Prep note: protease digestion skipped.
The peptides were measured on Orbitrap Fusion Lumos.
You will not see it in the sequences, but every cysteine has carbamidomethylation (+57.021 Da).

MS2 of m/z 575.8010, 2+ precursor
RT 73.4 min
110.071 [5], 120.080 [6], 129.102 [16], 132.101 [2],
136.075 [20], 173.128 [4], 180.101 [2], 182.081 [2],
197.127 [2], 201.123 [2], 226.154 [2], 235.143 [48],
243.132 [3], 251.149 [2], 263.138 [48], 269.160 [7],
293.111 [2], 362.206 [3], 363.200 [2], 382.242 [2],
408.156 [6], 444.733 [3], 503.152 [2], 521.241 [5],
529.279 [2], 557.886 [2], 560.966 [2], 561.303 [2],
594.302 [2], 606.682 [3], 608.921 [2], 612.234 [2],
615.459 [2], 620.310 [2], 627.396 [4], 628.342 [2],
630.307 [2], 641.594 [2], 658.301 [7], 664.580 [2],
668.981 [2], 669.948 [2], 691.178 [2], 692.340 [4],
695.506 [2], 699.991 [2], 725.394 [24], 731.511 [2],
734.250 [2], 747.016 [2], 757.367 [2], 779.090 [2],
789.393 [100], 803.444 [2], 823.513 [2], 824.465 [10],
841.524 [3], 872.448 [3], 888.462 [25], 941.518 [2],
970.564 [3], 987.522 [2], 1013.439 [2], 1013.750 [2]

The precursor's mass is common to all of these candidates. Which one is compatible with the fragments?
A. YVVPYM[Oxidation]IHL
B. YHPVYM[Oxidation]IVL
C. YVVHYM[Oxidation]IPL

A fits best. Matched b and y ions by option: 11 for A, 2 for B and 7 for C.

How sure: 99%
Identified fragments:
ion	m/z
y1 +L	132.101
y2 +H	269.160
y3 +I	382.242
y4 +M[Oxidation]	529.279
y5 +Y	692.340
y6 +P	789.393
y7 +V	888.462
y7 2+	444.733
y8 +V	987.522
b2 +YV	263.138
b3 +V	362.206
y2-H2O	251.149
y5-CH4SO	628.342
y6-CH4SO	725.394
y7-CH4SO	824.465
a2	235.143
int(VP)	197.127
int(PYM[Oxidation])	408.156
int(PYM[Oxidation]I)	521.241
int(PYM[Oxidation]IH)	658.301
H immonium	110.071
Y immonium	136.075